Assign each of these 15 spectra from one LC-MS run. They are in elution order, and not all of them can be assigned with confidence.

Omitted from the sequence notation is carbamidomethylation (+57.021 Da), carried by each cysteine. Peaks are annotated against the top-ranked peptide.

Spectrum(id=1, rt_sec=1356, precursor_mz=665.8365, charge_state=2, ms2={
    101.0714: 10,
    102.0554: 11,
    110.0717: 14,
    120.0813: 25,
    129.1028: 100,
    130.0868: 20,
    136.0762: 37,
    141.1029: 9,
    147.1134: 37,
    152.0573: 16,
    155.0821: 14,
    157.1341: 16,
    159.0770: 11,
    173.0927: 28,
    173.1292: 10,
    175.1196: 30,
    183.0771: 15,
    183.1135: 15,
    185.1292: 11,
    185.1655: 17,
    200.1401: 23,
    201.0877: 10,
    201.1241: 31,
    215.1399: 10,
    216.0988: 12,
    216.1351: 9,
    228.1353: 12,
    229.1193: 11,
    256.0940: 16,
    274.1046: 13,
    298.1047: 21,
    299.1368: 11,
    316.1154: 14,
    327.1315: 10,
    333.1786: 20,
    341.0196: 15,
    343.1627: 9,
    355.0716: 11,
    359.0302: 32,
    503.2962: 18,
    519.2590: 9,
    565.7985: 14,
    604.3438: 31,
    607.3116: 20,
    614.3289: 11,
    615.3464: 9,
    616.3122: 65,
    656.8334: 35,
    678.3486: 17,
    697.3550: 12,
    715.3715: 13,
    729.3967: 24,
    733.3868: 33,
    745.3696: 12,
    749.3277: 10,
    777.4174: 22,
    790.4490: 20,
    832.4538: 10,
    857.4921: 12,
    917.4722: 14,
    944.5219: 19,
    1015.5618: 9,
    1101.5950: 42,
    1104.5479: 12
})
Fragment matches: 147.1134 y1, 333.1786 y3, 519.2590 y4, 616.3122 y5, 729.3967 y6, 857.4921 y7, 944.5219 y8, 1015.5618 y9, 565.7985 y10 2+, 201.0877 b2, 316.1154 b3, 715.3715 b7, 129.1028 y1-H2O, 130.0868 y1-NH3, 183.0771 b2-H2O, 298.1047 b3-H2O, 697.3550 b7-H2O, 102.0554 a1, 173.0927 a2, 656.8334 parent-H2O 2+, 256.0940 internal DAS-H2O, 274.1046 internal DAS
Candidate peptides:
  EADASKLPWGEK, secure
Calculated mass: 1329.6565 Da
Mass error: +1.5 ppm
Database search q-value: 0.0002

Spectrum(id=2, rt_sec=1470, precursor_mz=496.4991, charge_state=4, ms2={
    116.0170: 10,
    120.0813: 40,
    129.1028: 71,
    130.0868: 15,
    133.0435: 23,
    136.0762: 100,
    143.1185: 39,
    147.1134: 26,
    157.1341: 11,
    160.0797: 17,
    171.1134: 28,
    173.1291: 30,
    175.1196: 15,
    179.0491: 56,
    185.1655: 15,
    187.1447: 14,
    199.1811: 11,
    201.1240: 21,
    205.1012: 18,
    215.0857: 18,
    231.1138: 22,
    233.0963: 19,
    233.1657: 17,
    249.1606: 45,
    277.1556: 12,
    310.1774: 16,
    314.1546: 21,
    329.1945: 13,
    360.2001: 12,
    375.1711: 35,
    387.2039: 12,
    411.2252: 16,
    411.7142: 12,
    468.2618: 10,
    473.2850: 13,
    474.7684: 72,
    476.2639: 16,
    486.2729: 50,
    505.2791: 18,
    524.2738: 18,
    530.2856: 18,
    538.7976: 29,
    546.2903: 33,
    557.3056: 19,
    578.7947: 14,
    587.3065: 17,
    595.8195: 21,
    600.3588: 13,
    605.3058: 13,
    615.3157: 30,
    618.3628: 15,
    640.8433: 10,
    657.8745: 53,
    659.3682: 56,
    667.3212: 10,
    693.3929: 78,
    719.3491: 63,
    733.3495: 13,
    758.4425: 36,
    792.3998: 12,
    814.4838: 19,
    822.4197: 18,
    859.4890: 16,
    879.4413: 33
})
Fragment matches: 147.1134 y1, 310.1774 y2, 411.2252 y3, 474.7684 y8 2+, 538.7976 y9 2+, 595.8195 y10 2+, 129.1028 y1-H2O, 130.0868 y1-NH3, 530.2856 y9-NH3 2+, 587.3065 y10-NH3 2+, 667.3212 y11-NH3 2+, 387.2039 b3-H2O, 486.2729 b4-H2O, 615.3157 b5-H2O, 120.0813 imm(F), 133.0435 imm(C(cam)), 136.0762 imm(Y)
Candidate peptides:
  EFKVECNQGRPQVTYK, probable
Calculated mass: 1981.9680 Da
Mass error: -0.4 ppm
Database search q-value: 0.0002

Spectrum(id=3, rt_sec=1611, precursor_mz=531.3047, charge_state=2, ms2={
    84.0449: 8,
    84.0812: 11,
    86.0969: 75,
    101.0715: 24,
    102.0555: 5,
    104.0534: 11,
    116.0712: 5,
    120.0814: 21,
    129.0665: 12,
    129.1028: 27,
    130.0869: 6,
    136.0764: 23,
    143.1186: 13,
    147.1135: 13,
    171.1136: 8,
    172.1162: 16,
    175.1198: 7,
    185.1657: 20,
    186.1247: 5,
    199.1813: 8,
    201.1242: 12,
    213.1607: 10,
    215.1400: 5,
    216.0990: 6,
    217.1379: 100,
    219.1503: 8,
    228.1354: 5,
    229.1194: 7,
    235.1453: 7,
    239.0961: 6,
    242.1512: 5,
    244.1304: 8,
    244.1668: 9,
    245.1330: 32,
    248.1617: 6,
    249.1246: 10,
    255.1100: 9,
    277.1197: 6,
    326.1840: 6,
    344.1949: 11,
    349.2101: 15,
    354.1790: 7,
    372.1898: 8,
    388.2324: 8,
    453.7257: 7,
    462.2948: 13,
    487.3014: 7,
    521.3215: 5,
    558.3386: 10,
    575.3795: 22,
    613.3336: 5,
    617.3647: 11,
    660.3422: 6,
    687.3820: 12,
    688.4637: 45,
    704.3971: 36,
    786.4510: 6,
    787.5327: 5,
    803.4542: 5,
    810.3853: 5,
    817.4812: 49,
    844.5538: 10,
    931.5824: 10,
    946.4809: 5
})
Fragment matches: 147.1135 y1, 617.3647 y6, 704.3971 y7, 817.4812 y8, 245.1330 b2, 129.1028 y1-H2O, 130.0869 y1-NH3, 201.1242 y2-NH3, 217.1379 a2, 84.0449 imm(Q-NH3), 84.0812 imm(K-NH3), 86.0969 imm(L/I), 101.0715 imm(Q), 104.0534 imm(M)
Candidate peptides:
  MIISGTQLAK, probable
Calculated mass: 1060.5951 Da
Mass error: -0.2 ppm
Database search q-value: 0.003

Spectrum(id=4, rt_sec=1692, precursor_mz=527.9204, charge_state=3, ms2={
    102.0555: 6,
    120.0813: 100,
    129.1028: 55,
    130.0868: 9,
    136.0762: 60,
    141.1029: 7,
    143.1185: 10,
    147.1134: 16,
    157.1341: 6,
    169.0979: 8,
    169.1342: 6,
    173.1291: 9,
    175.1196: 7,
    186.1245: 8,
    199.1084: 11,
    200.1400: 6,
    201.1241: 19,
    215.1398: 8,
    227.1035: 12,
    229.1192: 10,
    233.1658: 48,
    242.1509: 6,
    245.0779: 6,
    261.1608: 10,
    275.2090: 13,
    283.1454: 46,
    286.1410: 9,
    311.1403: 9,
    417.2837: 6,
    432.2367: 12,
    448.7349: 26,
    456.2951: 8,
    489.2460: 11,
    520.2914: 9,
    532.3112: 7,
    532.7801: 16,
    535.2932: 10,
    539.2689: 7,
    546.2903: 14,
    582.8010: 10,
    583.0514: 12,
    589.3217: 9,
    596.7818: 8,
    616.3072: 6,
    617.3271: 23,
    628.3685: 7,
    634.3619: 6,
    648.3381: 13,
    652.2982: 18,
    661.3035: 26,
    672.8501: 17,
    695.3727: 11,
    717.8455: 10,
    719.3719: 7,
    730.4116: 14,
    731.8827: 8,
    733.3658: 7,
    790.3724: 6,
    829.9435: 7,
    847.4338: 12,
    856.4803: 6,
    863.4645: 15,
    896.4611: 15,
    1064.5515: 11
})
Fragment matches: nothing assigned
Candidate peptides: unassigned

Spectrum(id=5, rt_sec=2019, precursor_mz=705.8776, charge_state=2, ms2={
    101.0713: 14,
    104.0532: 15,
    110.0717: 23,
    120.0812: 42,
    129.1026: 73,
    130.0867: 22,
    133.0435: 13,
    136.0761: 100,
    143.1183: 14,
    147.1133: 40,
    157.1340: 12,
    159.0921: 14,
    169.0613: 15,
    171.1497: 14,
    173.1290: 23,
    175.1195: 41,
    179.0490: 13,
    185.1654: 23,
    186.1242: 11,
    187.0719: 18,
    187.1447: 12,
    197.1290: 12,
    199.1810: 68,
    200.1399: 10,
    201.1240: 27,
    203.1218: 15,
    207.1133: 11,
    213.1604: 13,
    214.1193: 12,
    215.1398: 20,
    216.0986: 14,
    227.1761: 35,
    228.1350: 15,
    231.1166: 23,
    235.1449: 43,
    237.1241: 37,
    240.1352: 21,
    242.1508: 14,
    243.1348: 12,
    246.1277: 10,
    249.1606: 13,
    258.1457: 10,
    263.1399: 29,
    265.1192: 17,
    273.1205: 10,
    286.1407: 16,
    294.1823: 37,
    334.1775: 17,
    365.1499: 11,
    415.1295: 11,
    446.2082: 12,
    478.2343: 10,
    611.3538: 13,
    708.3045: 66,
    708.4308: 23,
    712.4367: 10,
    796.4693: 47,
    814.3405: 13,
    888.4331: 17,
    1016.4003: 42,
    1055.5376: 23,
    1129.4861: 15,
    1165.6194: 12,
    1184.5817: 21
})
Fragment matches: 147.1133 y1, 611.3538 y5, 1055.5376 y9, 1184.5817 y10, 227.1761 b2, 129.1026 y1-H2O, 130.0867 y1-NH3, 199.1810 a2, 110.0717 imm(H)
Candidate peptides:
  ILESEEVHDLVK, probable
Calculated mass: 1409.7402 Da
Mass error: +0.3 ppm
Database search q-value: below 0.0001

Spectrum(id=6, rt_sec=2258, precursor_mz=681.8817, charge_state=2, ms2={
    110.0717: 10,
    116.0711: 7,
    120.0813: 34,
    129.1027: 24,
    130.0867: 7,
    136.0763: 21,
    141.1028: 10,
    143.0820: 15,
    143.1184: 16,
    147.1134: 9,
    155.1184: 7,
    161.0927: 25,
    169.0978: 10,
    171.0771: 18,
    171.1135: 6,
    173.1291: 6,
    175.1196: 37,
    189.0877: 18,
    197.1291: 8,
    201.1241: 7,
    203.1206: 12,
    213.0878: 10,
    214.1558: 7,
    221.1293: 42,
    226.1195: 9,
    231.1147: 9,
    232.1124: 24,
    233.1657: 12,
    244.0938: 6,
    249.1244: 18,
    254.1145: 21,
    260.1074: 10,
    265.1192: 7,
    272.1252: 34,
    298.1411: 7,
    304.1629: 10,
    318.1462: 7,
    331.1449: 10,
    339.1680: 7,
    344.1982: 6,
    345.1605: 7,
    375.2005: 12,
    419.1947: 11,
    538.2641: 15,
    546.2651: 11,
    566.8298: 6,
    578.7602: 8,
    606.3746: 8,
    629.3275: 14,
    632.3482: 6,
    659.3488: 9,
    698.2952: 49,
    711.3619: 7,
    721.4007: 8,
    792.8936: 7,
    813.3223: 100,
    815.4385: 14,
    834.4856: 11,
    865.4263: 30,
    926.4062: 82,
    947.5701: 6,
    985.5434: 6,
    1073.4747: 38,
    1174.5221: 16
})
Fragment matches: 175.1196 y1, 606.3746 y5, 721.4007 y6, 834.4856 y7, 947.5701 y8, 566.8298 y10 2+, 632.3482 y11 2+, 231.1147 b2, 345.1605 b3, 203.1206 a2, 120.0813 imm(F)
Candidate peptides:
  VMNALIDKGFVR, probable
Calculated mass: 1361.7489 Da
Mass error: -0.1 ppm
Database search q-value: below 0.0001

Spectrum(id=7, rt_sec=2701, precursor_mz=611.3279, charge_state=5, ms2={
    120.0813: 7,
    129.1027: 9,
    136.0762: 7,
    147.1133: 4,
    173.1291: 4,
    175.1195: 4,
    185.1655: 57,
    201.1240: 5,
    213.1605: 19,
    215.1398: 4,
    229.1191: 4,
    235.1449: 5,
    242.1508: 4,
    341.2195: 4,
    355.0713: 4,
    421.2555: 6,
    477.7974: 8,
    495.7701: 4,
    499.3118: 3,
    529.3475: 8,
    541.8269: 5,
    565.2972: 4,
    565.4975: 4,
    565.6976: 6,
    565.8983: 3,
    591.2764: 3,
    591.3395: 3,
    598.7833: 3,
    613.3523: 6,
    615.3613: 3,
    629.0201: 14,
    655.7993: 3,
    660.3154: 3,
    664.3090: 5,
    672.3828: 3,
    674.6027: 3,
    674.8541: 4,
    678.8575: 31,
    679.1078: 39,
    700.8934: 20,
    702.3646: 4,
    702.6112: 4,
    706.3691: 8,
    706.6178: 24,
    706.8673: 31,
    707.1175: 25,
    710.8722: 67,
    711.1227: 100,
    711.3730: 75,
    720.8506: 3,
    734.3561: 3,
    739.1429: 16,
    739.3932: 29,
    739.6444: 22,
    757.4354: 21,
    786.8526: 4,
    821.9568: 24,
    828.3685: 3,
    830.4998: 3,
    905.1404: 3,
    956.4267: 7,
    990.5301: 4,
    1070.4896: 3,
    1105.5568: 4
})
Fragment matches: 175.1195 y1, 499.3118 y4, 421.2555 y8 2+, 477.7974 y9 2+, 541.8269 y10 2+, 615.3613 y11 2+, 672.3828 y12 2+, 700.8934 y13 2+, 757.4354 y14 2+, 821.9568 y15 2+, 629.0201 y17 3+, 213.1605 b2, 341.2195 b3, 185.1655 a2, 242.1508 internal GIA, 120.0813 imm(F)
Candidate peptides:
  VLQGERPMAADNKELGNFQLTGIAPARR, probable
Calculated mass: 3051.6036 Da
Mass error: -0.2 ppm
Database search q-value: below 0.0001

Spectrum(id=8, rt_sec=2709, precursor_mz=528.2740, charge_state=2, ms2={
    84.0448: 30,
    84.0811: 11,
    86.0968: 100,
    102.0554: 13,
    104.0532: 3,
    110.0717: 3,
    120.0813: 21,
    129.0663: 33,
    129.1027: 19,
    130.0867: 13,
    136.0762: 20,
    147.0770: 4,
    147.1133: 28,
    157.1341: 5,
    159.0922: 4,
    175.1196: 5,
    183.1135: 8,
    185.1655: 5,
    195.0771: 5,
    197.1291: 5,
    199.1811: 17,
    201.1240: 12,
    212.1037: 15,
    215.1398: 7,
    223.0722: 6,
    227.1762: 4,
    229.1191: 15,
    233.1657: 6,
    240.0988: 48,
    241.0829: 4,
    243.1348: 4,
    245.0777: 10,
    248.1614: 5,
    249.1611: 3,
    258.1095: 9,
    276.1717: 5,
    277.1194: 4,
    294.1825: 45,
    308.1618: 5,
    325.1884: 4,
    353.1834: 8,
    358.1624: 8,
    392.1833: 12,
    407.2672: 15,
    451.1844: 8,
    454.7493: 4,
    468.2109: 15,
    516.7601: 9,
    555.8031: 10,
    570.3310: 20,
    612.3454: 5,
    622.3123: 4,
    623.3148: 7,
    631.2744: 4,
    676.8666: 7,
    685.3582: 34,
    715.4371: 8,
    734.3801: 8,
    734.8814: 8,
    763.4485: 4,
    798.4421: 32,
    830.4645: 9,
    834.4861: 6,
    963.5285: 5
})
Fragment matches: 147.1133 y1, 294.1825 y2, 407.2672 y3, 570.3310 y4, 685.3582 y5, 798.4421 y6, 258.1095 b2, 129.1027 y1-H2O, 130.0867 y1-NH3, 276.1717 y2-H2O, 454.7493 y7-H2O 2+, 240.0988 b2-H2O, 241.0829 b2-NH3, 353.1834 b3-H2O, 468.2109 b4-H2O, 631.2744 b5-H2O, 102.0554 a1, 392.1833 internal LDY, 84.0448 imm(E-H2O), 84.0811 imm(K-NH3), 86.0968 imm(L/I), 120.0813 imm(F), 136.0762 imm(Y)
Candidate peptides:
  EQLDYIFK, secure
Calculated mass: 1054.5335 Da
Mass error: -0.1 ppm
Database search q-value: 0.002
Probable co-eluting peptide: LDELFEAYRPVTK, 3+, precursor 527.62. Ions: 229.1191 b2, 248.1614 y2, 358.1624 b3, 763.4485 y6, 834.4861 y7, 963.5285 y8

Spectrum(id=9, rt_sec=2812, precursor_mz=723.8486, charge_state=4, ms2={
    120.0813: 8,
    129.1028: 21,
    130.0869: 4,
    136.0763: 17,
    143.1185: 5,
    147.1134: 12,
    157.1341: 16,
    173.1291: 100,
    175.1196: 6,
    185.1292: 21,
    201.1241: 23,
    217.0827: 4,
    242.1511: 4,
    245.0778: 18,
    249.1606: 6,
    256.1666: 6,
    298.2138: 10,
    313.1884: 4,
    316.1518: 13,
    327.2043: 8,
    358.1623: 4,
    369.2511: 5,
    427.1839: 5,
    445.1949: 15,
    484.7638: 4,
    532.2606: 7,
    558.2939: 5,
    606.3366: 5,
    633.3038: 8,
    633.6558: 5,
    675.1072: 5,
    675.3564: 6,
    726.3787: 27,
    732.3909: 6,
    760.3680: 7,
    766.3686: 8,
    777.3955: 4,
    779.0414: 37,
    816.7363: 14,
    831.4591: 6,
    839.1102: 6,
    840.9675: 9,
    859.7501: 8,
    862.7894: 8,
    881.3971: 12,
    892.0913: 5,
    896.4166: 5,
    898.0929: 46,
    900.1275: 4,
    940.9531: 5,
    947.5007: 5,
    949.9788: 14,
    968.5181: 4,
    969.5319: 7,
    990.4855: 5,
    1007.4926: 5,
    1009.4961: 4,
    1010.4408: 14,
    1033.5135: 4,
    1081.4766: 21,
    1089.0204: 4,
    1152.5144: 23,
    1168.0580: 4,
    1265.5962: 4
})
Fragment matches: 147.1134 y1, 732.3909 y7, 831.4591 y8, 968.5181 y9, 484.7638 y9 2+, 558.2939 y10 2+, 949.9788 y17 2+, 633.6558 y17 3+, 1007.4926 y18 2+, 1089.0204 y19 2+, 1168.0580 y21 2+, 779.0414 y21 3+, 816.7363 y22 3+, 859.7501 y23 3+, 898.0929 y24 3+, 201.1241 b2, 316.1518 b3, 445.1949 b4, 129.1028 y1-H2O, 130.0869 y1-NH3, 427.1839 b4-H2O, 173.1291 a2, 217.0827 internal SE, 245.0778 internal DE, 358.1623 internal IDE, 120.0813 imm(F), 136.0763 imm(Y)
Candidate peptides:
  SIDEIGTYDPMKNPSEFHVDAEAAKK, probable
Calculated mass: 2891.3647 Da
Mass error: +0.2 ppm
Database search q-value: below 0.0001

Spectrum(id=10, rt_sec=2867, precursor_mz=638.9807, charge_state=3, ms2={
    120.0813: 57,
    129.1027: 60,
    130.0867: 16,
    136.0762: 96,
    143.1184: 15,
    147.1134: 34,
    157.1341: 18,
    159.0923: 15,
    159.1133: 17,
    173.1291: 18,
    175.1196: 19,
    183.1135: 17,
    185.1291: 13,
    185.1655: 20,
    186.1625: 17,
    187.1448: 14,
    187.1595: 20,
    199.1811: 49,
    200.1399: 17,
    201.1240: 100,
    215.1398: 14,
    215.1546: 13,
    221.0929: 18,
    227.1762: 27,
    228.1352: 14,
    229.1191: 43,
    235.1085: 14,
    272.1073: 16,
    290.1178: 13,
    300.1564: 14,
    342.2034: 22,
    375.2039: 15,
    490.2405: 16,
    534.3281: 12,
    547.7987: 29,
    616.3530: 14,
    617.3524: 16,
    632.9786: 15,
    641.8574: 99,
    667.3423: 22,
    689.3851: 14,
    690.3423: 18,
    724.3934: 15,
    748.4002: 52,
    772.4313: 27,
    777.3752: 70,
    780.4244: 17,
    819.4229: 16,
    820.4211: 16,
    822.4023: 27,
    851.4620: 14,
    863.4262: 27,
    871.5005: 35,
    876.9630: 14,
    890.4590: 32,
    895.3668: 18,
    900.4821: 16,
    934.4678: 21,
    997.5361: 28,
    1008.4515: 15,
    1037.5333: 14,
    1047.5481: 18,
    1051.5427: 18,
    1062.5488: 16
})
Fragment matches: nothing assigned
Candidate peptides: not identified

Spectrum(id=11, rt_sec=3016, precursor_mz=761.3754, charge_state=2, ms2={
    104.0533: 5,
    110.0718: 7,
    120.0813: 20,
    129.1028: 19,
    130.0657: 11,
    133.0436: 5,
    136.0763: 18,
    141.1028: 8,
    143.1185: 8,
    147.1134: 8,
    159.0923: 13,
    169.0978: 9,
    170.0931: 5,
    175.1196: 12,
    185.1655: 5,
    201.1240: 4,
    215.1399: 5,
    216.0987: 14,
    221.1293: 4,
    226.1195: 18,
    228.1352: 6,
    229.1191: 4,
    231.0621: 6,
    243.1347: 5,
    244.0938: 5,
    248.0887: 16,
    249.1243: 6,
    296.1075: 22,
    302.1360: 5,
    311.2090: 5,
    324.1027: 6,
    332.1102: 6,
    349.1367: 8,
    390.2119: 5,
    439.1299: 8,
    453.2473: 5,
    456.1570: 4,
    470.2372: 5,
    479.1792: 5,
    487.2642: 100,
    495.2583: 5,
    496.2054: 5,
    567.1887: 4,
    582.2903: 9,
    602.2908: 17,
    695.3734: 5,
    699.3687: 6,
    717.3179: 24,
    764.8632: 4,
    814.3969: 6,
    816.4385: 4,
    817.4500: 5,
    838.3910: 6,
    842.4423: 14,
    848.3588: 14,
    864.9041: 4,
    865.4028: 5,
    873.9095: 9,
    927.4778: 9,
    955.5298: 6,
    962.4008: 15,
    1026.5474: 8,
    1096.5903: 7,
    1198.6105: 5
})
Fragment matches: 248.0887 y2, 349.1367 y3, 496.2054 y4, 229.1191 b2, 814.3969 b7, 927.4778 b8, 1026.5474 b9, 231.0621 y2-NH3, 332.1102 y3-NH3, 479.1792 y4-NH3, 201.1240 a2, 120.0813 imm(F)
Candidate peptides:
  IDVKDDQLVFTND, probable
Calculated mass: 1520.7359 Da
Mass error: +0.3 ppm
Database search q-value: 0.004
Probable co-eluting peptide: TNSYHKDVLNSWTEAPAGLNMDDPSQR, 4+, precursor 762.35. Ions: 175.1196 y1, 216.0987 b2, 390.2119 y3, 487.2642 y4, 602.2908 y5, 717.3179 y6, 848.3588 y7, 962.4008 y8

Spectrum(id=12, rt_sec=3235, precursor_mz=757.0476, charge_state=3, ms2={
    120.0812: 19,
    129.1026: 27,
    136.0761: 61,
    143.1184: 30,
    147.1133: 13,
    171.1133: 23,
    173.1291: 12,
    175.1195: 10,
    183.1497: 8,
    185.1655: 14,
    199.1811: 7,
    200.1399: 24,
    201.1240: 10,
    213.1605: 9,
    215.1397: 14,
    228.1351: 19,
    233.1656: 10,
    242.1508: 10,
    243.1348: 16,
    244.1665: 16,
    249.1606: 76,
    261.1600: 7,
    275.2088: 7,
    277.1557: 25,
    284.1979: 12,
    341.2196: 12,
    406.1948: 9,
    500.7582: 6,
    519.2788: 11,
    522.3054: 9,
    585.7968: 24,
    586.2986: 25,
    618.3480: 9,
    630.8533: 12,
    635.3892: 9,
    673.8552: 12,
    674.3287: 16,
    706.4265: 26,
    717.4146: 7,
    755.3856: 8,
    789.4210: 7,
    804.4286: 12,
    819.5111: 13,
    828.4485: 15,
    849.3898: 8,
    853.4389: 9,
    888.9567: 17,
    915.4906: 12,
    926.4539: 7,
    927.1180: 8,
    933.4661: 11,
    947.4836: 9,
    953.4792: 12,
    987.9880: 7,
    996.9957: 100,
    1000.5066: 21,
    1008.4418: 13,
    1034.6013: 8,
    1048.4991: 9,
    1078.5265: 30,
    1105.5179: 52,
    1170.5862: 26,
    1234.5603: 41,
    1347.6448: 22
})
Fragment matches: 147.1133 y1, 275.2088 y2, 717.4146 y6, 853.4389 y15 2+, 888.9567 y16 2+, 953.4792 y17 2+, 996.9957 y18 2+, 1078.5265 y19 2+, 277.1557 b2, 129.1026 y1-H2O, 987.9880 y18-H2O 2+, 249.1606 a2, 136.0761 imm(Y)
Candidate peptides:
  IYSEAETMEKADALAEEIKK, probable
Calculated mass: 2268.1195 Da
Mass error: +0.6 ppm
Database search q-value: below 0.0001
Probable co-eluting peptide: YGQGKNDTGSPESQIALFSIR, 3+, precursor 756.71. Ions: 175.1195 y1, 522.3054 y4, 635.3892 y5, 706.4265 y6, 819.5111 y7, 1008.4418 b10, 1034.6013 y9

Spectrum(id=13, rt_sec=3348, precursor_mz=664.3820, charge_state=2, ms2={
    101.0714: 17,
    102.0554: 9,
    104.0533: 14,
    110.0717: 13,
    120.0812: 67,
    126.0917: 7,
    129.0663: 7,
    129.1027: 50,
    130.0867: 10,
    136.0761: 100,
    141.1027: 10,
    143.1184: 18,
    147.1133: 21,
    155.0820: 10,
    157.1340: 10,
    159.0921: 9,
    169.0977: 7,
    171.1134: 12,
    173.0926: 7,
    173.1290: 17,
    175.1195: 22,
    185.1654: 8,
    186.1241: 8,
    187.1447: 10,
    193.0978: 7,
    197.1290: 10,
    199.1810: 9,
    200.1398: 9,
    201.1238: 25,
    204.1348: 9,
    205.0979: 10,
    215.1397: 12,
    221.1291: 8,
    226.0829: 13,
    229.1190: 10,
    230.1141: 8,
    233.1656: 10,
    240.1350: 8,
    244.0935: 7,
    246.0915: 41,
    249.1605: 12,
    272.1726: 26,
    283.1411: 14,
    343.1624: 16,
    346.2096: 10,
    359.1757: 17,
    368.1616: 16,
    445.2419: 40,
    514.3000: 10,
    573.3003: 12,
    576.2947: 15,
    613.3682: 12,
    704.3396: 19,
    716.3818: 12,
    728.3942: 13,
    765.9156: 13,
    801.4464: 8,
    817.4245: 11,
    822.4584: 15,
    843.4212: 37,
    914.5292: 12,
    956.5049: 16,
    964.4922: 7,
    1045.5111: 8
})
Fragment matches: 147.1133 y1, 204.1348 y2, 346.2096 y4, 801.4464 y8, 914.5292 y9, 173.0926 b2, 129.1027 y1-H2O, 130.0867 y1-NH3, 186.1241 y2-H2O, 155.0820 b2-H2O, 283.1411 b3-H2O, 101.0714 imm(Q)
Candidate peptides:
  ATQILDNLIAAGK, probable
Calculated mass: 1326.7507 Da
Mass error: -1.0 ppm
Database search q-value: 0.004

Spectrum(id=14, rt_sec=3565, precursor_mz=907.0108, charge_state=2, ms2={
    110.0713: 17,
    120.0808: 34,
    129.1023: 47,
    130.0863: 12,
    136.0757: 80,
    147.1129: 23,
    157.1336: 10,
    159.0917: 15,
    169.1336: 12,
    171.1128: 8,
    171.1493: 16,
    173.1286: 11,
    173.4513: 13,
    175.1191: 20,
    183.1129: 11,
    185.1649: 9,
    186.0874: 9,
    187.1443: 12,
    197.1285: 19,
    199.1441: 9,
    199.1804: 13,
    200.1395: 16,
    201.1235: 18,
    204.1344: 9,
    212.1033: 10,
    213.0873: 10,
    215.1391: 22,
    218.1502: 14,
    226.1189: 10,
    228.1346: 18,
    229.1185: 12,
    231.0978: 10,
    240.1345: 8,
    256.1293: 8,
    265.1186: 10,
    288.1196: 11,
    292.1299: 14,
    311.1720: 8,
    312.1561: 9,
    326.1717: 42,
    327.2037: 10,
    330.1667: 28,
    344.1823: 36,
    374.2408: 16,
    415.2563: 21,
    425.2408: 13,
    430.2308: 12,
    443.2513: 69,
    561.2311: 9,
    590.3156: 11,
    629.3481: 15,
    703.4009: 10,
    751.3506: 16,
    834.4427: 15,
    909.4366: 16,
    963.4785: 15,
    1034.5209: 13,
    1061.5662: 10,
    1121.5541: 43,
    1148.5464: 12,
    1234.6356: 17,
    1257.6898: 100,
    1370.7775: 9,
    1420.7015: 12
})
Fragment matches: 147.1129 y1, 1061.5662 y9, 1257.6898 y11, 629.3481 y11 2+, 1370.7775 y12, 215.1391 b2, 344.1823 b3, 443.2513 b4, 129.1023 y1-H2O, 130.0863 y1-NH3, 197.1285 b2-H2O, 326.1717 b3-H2O, 425.2408 b4-H2O, 187.1443 a2, 415.2563 a4, 312.1561 internal PVD, 330.1667 internal TEV
Candidate peptides:
  ITEVIPVDLAVEQMKK, probable
Calculated mass: 1812.0067 Da
Mass error: +0.2 ppm
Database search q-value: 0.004

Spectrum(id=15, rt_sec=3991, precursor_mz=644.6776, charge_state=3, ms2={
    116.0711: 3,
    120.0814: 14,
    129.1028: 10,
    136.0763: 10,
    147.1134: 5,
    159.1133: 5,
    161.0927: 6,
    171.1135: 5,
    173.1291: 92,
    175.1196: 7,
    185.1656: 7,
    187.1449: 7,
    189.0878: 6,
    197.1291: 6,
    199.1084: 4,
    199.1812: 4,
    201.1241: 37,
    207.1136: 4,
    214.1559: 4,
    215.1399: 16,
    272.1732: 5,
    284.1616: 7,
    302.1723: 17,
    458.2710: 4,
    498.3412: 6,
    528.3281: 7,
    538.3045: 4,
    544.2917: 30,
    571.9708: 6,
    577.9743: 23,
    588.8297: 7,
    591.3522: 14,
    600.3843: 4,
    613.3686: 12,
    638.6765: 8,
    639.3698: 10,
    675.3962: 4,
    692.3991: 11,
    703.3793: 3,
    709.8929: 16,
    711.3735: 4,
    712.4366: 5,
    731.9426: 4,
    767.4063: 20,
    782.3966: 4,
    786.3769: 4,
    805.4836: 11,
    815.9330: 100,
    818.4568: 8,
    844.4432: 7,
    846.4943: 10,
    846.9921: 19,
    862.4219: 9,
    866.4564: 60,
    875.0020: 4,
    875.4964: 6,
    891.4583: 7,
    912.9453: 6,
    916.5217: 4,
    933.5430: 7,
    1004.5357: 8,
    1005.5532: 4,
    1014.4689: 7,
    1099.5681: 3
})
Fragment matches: 175.1196 y1, 600.3843 y5, 538.3045 y9 2+, 588.8297 y10 2+, 709.8929 y12 2+, 767.4063 y13 2+, 815.9330 y14 2+, 544.2917 y14 3+, 866.4564 y15 2+, 577.9743 y15 3+, 201.1241 b2, 302.1723 b3, 284.1616 b3-H2O, 173.1291 a2, 638.6765 parent-H2O 3+, 171.1135 internal TP-CO, 187.1449 internal IT-CO, 197.1291 internal IT-H2O, 199.1084 internal TP, 215.1399 internal IT, 120.0814 imm(F)
Candidate peptides:
  SITPDELTGFRDAILQR, secure
Calculated mass: 1931.0112 Da
Mass error: -0.1 ppm
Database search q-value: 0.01

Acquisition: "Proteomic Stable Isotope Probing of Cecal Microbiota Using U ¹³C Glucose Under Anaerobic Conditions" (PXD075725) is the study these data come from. Conditions of this sample: organism: mouse cecal microbiota; treatment: 100% U-13C glucose labelling; medium: deoxygenated M9 medium with 0.3 g/L sodium thioglycolate; setting: anaerobic incubation. Protein cleavage by trypsin. Recorded with HCD fragmentation (instrument: Orbitrap Fusion Lumos).